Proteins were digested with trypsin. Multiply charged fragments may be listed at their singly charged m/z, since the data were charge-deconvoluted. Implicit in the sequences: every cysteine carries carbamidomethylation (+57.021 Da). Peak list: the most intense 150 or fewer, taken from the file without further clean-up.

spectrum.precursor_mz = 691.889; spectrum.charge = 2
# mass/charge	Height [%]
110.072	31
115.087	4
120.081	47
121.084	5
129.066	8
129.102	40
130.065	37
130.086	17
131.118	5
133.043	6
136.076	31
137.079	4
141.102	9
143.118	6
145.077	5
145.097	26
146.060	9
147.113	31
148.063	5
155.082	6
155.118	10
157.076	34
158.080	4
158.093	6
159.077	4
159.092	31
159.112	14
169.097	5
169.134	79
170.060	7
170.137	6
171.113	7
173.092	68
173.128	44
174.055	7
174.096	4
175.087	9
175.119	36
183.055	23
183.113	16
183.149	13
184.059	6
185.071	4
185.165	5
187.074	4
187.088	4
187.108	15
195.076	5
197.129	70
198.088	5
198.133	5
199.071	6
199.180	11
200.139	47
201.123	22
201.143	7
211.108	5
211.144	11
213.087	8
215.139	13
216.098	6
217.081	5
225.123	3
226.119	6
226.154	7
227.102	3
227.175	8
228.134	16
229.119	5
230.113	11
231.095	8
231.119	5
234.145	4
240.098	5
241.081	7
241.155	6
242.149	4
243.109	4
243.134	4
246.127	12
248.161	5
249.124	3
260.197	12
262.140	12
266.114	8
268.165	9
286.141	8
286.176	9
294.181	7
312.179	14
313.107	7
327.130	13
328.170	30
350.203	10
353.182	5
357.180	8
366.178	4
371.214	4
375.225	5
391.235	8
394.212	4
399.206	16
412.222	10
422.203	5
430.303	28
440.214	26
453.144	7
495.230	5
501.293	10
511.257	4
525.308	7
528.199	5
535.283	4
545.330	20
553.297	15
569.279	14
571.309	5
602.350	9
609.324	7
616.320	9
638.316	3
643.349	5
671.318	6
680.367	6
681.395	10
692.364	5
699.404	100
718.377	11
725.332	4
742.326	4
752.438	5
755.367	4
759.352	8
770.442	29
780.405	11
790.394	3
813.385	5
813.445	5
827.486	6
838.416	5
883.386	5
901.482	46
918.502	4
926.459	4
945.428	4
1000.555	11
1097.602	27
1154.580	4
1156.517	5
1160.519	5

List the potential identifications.
  TALPVMAPGN[Deamidated]GIIK (confidence 99%)

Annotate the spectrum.
- 147.113: y1+
- 260.197: y2+
- 430.303: y4+
- 545.330: y5+
- 602.350: y6+
- 699.404: y7+
- 350.203: y7++
- 770.442: y8+
- 901.482: y9+
- 1000.555: y10+
- 1097.602: y11+
- 173.092: b2+
- 286.176: b3+
- 129.102: y1-H2O+
- 130.086: y1-NH3+
- 155.082: b2-H2O+
- 268.165: b3-H2O+
- 145.097: a2+
- 226.119: APG internal
- 286.141: N[Deamidated]GI internal
- 327.130: PGN[Deamidated]G internal
- 328.170: PVM internal
- 399.206: PVMA internal
- 440.214: PGN[Deamidated]GI internal
- 553.297: PGN[Deamidated]GII internal
- 174.096: b2+ iso1